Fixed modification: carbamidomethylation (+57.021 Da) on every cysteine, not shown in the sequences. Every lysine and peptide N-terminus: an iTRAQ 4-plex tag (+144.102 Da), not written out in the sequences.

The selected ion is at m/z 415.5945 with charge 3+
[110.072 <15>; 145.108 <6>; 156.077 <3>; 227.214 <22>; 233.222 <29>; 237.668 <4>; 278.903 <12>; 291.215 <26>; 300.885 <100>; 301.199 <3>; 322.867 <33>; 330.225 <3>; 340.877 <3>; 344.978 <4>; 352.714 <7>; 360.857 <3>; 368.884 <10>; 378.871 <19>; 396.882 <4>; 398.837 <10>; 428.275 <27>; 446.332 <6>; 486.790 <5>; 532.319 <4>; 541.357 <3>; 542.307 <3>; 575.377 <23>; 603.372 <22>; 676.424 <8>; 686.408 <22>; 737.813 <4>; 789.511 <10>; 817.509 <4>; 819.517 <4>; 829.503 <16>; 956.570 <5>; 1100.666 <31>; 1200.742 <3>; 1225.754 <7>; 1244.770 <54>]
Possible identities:
1. GKETLHK [99%]
PTMs: only the fixed ones | Elemental formula: C47[13C]9H97N14[15N]3O14 | Calculated monoisotopic mass: 1243.7614 Da | Explained intensity: 40% | Backbone bonds with an ion: 5 of 6 | Taxon: Neisseria gonorrhoeae | Neutral mass: 1243.762 Da | Stretches of unproven order: G1-K2
Fragment matches: 1244.770 = p; 428.275 = y2; 291.215 = y1; 575.377 = a3; 603.372 = b3; 686.408 = b4-H2O; 110.072 = immonium H; 789.511 = a5; 352.714 = b4++; 145.108 = whole tag; 446.332 = a2; 817.509 = b5; 237.668 = b2++; 541.357 = y3

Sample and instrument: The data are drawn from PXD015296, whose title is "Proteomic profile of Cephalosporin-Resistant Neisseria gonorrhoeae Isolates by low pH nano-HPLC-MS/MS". Source species: Neisseria gonorrhoeae. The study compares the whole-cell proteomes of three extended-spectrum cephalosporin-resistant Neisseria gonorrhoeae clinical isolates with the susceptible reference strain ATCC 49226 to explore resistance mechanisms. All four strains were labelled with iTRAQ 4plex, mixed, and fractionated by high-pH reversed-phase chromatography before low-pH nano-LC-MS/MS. Conditions of this sample: material: cells; medium: GC agar; time: 20 h growth; extract: whole-cell lysate, tryptic peptides; itraq channels: reference strain ATCC 49226 (114) and three cephalosporin-resistant clinical isolates (115, 116, 117). Protease: trypsin. Which instrument? Q Exactive.